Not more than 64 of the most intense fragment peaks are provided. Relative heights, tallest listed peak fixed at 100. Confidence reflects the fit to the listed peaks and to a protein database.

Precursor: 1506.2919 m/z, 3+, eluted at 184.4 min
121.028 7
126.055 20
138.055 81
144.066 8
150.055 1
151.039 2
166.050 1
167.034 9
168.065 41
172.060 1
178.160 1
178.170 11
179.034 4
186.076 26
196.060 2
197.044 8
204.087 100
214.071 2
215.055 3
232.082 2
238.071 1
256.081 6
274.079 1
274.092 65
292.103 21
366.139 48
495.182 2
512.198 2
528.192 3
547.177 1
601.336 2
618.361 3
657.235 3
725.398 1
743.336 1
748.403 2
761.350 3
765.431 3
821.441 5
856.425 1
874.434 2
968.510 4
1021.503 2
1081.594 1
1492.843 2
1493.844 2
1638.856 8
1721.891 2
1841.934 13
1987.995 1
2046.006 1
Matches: {"MTQESALIFPFLN(HexNAc5Hex7Fuc1NeuAc2)K": 0.90}
Modifications: an N-glycan of composition HexNAc5Hex7Fuc1NeuAc2 on N13 | Elemental formula: C186H298N24O101S | Matched intensity: 81% | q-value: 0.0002 | Neutral mass: 4515.854 Da | Order not shown by the fragments: M1-L7, P10-K14
Fragment matches:
mz,ion
138.055,oxonium HexNAc fragment
144.066,oxonium HexNAc fragment
168.065,oxonium HexNAc-2H2O
186.076,oxonium HexNAc-H2O
204.087,oxonium HexNAc
274.092,oxonium NeuAc-H2O
292.103,oxonium NeuAc
366.139,oxonium HexHexNAc
512.198,oxonium HexHexNAcFuc
528.192,oxonium Hex2HexNAc
601.336,y5-NH3
618.361,y5
657.235,oxonium HexHexNAcNeuAc
743.336,b7-H2O
748.403,y6-NH3
761.350,b7
765.431,y6
856.425,b8-H2O
874.434,b8
1021.503,b9
1638.856,Y0
1841.934,Y1
1987.995,Y1+Fuc

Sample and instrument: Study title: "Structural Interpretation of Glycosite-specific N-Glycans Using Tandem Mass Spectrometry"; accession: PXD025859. Peptides were produced with trypsin as the protease. Run on Orbitrap Fusion Lumos, fragmented with HCD.